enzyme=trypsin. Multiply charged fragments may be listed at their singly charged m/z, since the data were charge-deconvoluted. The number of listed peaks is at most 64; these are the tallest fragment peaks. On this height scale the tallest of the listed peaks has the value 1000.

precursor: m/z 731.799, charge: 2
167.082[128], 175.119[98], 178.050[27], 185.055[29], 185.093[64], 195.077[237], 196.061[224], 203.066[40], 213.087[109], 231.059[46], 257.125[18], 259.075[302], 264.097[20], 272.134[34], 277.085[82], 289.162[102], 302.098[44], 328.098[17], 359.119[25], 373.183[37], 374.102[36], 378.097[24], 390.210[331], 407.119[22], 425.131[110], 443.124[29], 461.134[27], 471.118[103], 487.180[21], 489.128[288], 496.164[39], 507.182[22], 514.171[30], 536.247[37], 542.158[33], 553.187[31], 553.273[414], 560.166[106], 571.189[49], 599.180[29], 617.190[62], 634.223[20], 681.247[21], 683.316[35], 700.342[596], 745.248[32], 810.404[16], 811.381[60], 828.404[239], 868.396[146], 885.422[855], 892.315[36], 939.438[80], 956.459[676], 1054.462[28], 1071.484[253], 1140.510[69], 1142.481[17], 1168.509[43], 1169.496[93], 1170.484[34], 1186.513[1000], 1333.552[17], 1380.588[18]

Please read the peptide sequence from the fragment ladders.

Since the precursor at m/z 731.799 has charge 2+, its neutral mass is 1461.583 Da.

y ladder (C-terminus first), start = water + proton (19.018):
y1 175.119: +156.101 = R
y2 289.162: +114.043 = N
y3 390.210: +101.048 = T
y4 553.273: +163.063 = Y
y5 700.342: +147.069 = F
y6 828.404: +128.062 = Q
y7 885.422: +57.018 = G
y8 956.459: +71.037 = A
y9 1071.484: +115.025 = D
y10 1186.513: +115.029 = maybe D
y11 1333.552: +147.039 = M(+15.99)
MH+ exceeds the last y ion by 129.04, corresponding to E

Sequence with mass gaps: EM(+15.99)[115.029]DAGQFYTNR.

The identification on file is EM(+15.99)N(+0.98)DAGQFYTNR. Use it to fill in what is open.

115.029 Da is N(+0.98), whose residues add up to 115.027.
Its calculated mass is 1461.583 Da, and the precursor gives 1461.583.

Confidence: confident
Peaks accounted for: {"y1": 175.119, "y2": 289.162, "y3": 390.210, "y4": 553.273, "y5": 700.342, "y6": 828.404, "y7": 885.422, "y8": 956.459, "y9": 1071.484, "y9^2": 536.247, "y10": 1186.513, "y11": 1333.552, "b2": 277.085, "y2-NH3": 272.134, "y3-NH3": 373.183, "y5-NH3": 683.316, "y6-NH3": 811.381, "y7-NH3": 868.396, "y8-NH3": 939.438, "y9-NH3": 1054.462, "y10-H2O": 1168.509, "y10-NH3": 1169.496, "b2-CH4SO": 213.087, "b2-H2O": 259.075, "b3-H2O": 374.102, "b4-H2O": 489.128, "b5-H2O": 560.166, "b6-H2O": 617.190, "b7-H2O": 745.248, "b8-H2O": 892.315, "int(N(+0.98)D-CO)": 203.066, "int(N(+0.98)D)": 231.059, "int(AGQ)": 257.125, "int(N(+0.98)DA)": 302.098, "int(N(+0.98)DAG)": 359.119, "int(M(+15.99)N(+0.98)D)": 378.097}